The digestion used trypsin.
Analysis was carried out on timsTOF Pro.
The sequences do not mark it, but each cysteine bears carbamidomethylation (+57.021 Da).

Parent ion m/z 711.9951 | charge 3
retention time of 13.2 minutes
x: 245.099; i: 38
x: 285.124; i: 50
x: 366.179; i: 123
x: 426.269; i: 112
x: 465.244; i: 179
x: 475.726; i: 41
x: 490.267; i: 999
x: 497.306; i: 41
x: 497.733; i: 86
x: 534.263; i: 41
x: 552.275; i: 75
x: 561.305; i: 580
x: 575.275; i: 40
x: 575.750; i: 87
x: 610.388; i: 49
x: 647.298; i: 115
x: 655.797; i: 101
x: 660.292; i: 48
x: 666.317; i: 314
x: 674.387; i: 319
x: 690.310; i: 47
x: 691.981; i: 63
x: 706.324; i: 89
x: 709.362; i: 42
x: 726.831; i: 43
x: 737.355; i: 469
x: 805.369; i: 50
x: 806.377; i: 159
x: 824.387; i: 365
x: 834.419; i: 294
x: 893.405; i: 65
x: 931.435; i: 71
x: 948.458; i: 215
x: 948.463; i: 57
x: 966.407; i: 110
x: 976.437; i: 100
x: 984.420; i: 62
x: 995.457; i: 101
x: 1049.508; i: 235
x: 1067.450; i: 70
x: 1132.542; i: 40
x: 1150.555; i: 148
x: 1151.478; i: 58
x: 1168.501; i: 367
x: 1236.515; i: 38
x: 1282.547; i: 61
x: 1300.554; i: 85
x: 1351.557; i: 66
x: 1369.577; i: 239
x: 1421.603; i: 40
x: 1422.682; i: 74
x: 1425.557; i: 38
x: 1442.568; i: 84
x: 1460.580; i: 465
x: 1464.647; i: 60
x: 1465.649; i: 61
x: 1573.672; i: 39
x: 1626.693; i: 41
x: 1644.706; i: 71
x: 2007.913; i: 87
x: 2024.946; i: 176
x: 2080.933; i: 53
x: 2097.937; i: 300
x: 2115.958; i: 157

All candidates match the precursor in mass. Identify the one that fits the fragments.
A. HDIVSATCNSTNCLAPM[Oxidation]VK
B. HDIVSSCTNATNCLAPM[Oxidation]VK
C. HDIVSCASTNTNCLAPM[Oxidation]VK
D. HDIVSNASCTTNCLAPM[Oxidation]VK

The answer is HDIVSNASCTTNCLAPM[Oxidation]VK, option D. The b and y ions that match come to 13 for A, 13 for B, 14 for C and 19 for D.

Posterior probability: 0.99
Identified fragments: 366.18 [b3], 426.27 [y4-CH4SO], 465.24 [b4], 490.27 [y4], 497.31 [y5-CH4SO], 534.26 [b5-H2O], 552.28 [b5], 561.31 [y5], 610.39 [y6-CH4SO], 655.80 [y11++], 666.32 [b6], 674.39 [y6], 690.31 [y12-H2O++], 706.32 [parent-NH3+++], 709.36 [a7], 737.36 [b7], 806.38 [b8-H2O], 824.39 [b8], 834.42 [y7], 931.44 [y8-NH3], 948.46 [y8], 966.41 [b9-H2O], 984.42 [b9], 1049.51 [y9], 1067.45 [b10-H2O], 1132.54 [y10-H2O], 1150.56 [y10], 1168.50 [b11-H2O], 1282.55 [b12-H2O], 1300.55 [b12], 1442.57 [b13-H2O], 1460.58 [b13], 1573.67 [b14], 1626.69 [b15-H2O], 1644.71 [b15]